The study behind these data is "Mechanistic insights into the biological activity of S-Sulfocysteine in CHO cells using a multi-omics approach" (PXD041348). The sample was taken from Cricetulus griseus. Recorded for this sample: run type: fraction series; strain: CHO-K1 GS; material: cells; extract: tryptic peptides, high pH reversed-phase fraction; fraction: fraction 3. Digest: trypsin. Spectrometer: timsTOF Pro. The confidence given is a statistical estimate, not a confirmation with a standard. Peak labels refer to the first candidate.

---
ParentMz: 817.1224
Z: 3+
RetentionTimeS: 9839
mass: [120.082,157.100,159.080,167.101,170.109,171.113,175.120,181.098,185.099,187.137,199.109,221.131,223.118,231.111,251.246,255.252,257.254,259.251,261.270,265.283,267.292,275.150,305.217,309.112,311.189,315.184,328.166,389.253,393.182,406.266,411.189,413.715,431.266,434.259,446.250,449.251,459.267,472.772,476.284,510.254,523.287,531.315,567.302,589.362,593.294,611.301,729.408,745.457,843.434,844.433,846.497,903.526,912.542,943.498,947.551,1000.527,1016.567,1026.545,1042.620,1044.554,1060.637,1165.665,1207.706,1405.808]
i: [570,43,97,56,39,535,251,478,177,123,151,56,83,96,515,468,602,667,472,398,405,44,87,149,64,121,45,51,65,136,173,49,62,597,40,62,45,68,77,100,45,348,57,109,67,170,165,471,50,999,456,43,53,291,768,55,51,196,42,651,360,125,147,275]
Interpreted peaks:
y1 175.120
y3 389.253
y4 476.284
y5 589.362
y7 745.457
y8 846.497
y9 947.551
y10 1060.637
y11 1207.706
y13 1405.808
b1 434.259
b2 531.315
b4 729.408
b5 844.433
b6 943.498
b7 1044.554
y10-H2O 1042.620
b7-H2O 1026.545
a1 406.266
internal PT-CO 171.113
internal PT-H2O 181.098
internal PT 199.109
internal PPTD 411.189
internal PPTDV 510.254
internal PPTDVT 611.301
imm. F 120.082
whole tag 305.217
Candidate sequences:
1. [+304.2071]-EPPTDVTPTFLTTGVLSTLR, near certain, 99%
Modifications: a TMTpro tag on the N-terminus; Matched intensity: 60%; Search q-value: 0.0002; Measured neutral mass: 2448.345 Da